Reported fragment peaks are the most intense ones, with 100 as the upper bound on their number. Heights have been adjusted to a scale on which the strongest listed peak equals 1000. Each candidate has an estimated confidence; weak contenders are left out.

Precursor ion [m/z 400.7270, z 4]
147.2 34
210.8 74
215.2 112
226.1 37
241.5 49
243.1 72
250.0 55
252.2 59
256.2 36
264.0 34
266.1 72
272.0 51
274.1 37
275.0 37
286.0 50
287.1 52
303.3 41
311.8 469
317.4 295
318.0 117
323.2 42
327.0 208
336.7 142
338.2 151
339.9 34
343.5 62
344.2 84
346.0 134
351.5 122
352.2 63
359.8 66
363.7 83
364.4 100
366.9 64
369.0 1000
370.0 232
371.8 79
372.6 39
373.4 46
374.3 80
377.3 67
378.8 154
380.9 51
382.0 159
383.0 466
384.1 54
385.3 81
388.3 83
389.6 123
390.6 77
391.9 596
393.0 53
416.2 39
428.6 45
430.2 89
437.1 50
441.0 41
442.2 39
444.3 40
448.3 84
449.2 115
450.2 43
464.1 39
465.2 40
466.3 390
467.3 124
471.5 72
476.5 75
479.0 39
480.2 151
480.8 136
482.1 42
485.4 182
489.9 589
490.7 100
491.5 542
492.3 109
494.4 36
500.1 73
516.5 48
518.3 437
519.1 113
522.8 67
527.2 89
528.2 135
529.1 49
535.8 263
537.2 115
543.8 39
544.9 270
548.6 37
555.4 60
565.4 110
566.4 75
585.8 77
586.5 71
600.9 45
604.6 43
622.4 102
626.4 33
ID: C(cam)RLTGRPHGVYRK [75%]; alternatively C(cam)RITGRPHGVYRK [20%]
Precursor neutral mass: 1598.879 Da
Peaks accounted for for the first candidate: 147.2 [y(1) +K], 303.3 [y(2) +R], 466.3 [y(3) +Y], 565.4 [y(4) +V], 622.4 [y(5) +G], 311.8 [y(5) 2+], 430.2 [b(3) +C(cam)RL], 489.9 [b(8) 2+], 518.3 [b(9) 2+ +G], 448.3 [y(3)-H2O], 449.2 [y(3)-NH3], 480.8 [y(12) 3+ or b(8)-H2O 2+], 450.2 [y(3)-NH3 isotope], 467.3 [y(3) isotope]

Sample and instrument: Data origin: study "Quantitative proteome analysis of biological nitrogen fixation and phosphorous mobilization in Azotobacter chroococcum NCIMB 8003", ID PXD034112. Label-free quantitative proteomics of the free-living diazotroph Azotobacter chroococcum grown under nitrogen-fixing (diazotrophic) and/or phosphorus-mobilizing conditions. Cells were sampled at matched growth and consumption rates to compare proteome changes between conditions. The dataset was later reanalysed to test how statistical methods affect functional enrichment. Cells washed in phosphate buffer, sonicated, proteins precipitated with 2D Clean-Up kit, resuspended in urea buffer; label-free LC-MS/MS on Orbitrap Fusion. Sample details: organism: Azotobacter chroococcum; strain: NCIMB 8003; material: cells. Digestion: trypsin. The peptide ions were fragmented by CID; the mass spectrometer was Orbitrap Fusion. Expect fragment mass errors of up to 0.5 m/z.